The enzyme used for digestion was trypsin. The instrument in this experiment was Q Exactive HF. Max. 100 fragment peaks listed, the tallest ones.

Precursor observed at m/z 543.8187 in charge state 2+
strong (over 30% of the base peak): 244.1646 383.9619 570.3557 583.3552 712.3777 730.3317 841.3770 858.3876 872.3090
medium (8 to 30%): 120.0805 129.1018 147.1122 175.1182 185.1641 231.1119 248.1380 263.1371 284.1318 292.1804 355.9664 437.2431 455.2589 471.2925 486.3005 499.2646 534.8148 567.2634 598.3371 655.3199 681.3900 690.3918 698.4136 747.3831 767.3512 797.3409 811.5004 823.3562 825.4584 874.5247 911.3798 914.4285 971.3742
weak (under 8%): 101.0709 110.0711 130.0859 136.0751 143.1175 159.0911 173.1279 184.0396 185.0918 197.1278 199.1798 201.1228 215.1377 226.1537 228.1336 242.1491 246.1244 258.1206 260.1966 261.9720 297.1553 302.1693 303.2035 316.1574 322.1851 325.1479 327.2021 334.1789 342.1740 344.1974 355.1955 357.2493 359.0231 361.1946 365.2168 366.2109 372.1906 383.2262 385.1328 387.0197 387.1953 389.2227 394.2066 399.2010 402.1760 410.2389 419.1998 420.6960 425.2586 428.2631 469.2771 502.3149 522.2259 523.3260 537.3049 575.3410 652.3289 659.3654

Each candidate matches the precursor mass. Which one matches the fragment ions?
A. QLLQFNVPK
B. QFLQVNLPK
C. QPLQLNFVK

B - QFLQVNLPK.

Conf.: firm
Labelled peaks:
101.07: a(1)
120.08: F immonium
129.10: y(1)-H2O
130.09: y(1)-NH3
147.11: y(1)
226.15: y(2)-H2O
244.16: y(2)
248.14: a(2)
258.12: b(2)-H2O
327.20: int VNL
342.17: int QVN
357.25: y(3)
372.19: b(3)-NH3
389.22: b(3)
455.26: int LQVN
471.29: y(4)
499.26: b(4)-H2O
534.81: prec-H2O 2+
570.36: y(5)
598.34: b(5)-H2O
681.39: y(6)-NH3
698.41: y(6)
712.38: b(6)-H2O
811.50: y(7)
825.46: b(7)-H2O